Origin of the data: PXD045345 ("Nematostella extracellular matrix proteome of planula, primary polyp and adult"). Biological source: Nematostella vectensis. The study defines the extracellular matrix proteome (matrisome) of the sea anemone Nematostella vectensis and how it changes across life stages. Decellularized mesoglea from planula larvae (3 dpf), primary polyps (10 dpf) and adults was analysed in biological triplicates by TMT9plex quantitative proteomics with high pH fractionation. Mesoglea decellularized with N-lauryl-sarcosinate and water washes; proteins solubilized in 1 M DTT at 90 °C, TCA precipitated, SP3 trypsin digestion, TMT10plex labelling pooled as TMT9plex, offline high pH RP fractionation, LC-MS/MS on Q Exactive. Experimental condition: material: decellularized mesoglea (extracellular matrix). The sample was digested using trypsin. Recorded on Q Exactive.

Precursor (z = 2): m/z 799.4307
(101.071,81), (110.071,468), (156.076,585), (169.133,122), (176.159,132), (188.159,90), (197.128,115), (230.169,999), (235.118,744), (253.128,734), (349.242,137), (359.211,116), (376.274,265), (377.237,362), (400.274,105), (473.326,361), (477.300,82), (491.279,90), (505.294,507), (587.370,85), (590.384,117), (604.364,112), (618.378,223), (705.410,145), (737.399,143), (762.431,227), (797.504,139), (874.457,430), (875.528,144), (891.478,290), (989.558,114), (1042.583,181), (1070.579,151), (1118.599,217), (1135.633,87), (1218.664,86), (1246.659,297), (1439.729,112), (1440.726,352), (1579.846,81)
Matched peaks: 230.169 cleaved tag; 359.211 b1; 376.274 y1; 874.457 b5
Best hit: [+229.1629]-EWSLEFNSK[+229.1629]
Chance of being right: 55%
Alternative assignments: [+229.1629]-FLQSMEQEK[+229.1629] (15%)
Another sequence also explains some of the peaks.